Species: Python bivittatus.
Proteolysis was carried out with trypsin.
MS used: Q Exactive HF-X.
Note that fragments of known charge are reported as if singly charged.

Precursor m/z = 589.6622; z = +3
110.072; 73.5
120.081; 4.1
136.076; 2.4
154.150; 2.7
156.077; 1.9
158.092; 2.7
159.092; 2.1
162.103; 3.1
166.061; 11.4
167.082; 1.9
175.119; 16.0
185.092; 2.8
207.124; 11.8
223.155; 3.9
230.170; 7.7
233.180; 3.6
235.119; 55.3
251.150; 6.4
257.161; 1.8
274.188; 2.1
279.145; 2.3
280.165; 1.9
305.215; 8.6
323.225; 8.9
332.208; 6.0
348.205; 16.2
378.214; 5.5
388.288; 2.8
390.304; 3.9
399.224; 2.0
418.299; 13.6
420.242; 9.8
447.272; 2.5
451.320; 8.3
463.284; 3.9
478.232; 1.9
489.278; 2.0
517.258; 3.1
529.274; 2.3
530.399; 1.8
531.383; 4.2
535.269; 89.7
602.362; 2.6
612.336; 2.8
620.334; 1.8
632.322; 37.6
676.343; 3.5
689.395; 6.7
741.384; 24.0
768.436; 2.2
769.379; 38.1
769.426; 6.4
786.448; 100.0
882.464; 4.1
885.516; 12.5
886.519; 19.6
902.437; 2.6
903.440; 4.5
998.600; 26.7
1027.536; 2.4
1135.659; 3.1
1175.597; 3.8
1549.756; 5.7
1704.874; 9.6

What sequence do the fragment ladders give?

The precursor sits at m/z 589.6622 with charge 3+, so the neutral mass is 1765.965 Da.

y ions: C-terminus first, starting mass water plus a proton (19.018):
y1 175.119: +156.101 = R
y2 274.188: +99.069 = V
y4 489.278: +215.090 = a gap that could be N + T, or Q + S
y5 602.362: +113.084 = L/I
y6 689.395: +87.033 = S
y7 786.448: +97.053 = P
y8 885.516: +99.068 = V
y9 998.600: +113.084 = L/I
y10 1135.659: +137.059 = H
End of the y ladder to MH+: 631.31 = a gap, not read here

Reading the b ions from the N-terminus, with a proton (1.007) as the start:
b1 420.242: +419.235 = D with the terminal +304.21
b2 535.269: +115.027 = D
b3 632.322: +97.053 = P
b4 769.379: +137.057 = H
b5 882.464: +113.085 = L/I

Result: [TMTpro]-DDPHLVPSL<gap 215.090>VR, incomplete where a mass is shown. Mass does not tell L from I, so L stands for either.

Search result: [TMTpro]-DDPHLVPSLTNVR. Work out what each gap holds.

215.090 = TN (calculated 215.091)
Peptide mass: 1765.965 Da (calculated).

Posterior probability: 0.99
Marked peaks: 786.448 (y7), 535.269 (b2), 110.072 (imm(H)), 235.119 (int(PH)), 769.379 (b4), 632.322 (b3), 998.600 (y9), 741.384 (a4), 348.205 (int(PHL)), 175.119 (y1), 885.516 (y8), 207.124 (int(PH-28)), 420.242 (b1), 305.215 (tag ion), 689.395 (y6), 769.426 (y7-17), 251.150 (int(HL)), 882.464 (b5), 223.155 (int(HL-28)), 517.258 (b2-18), 1135.659 (y10), 185.092 (int(PS)), 612.336 (int(PSLTNV)), 158.092 (y1-17), 602.362 (y5), 447.272 (int(PHLV)), 768.436 (y7-18), 274.188 (y2), 489.278 (y4), 399.224 (int(PSLT)), 167.082 (int(PS-18)), 257.161 (y2-17)